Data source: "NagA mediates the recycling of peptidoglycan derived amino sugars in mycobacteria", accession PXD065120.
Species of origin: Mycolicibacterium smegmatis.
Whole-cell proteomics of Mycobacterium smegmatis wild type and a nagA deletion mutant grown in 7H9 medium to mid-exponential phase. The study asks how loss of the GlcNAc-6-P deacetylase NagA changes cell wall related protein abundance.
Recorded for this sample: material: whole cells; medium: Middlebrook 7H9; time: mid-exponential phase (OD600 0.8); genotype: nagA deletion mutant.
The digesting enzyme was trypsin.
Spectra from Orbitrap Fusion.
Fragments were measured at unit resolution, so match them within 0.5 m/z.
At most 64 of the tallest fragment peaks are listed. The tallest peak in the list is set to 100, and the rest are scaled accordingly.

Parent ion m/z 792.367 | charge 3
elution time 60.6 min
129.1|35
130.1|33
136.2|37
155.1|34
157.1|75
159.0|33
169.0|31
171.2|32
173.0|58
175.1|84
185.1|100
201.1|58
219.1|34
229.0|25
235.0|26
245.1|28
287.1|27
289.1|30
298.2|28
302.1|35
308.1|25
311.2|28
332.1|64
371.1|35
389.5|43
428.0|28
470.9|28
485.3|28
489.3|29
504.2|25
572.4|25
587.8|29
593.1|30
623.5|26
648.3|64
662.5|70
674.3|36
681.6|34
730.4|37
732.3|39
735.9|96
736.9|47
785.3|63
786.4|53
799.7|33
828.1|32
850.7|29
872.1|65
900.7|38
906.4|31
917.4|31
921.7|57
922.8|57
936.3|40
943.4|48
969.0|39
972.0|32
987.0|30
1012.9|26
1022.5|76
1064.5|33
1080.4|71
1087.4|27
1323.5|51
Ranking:
- ALM[Oxidation]AETSAIFGGEHSAHYYFR picked at isotope +1, probability 0.90
Calculated mass: 2373.0848 Da | Intensity explained: 36% | Bond coverage: 11 of 20 | Measured neutral mass: 2374.079 Da (M+1 peak) | Order not shown by the fragments: A1-L2, A4-S7, A8-I9, G11-E13, S15-A16, Y19-F20
Annotation:
m/z 175.1: y1+
m/z 485.3: y3+
m/z 648.3: y4+
m/z 785.3: y5+
m/z 943.4: y7+
m/z 1080.4: y8+
m/z 1323.5: y11+
m/z 662.5: y11++
m/z 735.9: y12++
m/z 828.1: y14++
m/z 681.6: y18+++
m/z 185.1: b2+
m/z 332.1: b3+
m/z 1012.9: y18-H2O++
m/z 157.1: a2+
m/z 504.2: a5+
m/z 136.2: imm. Y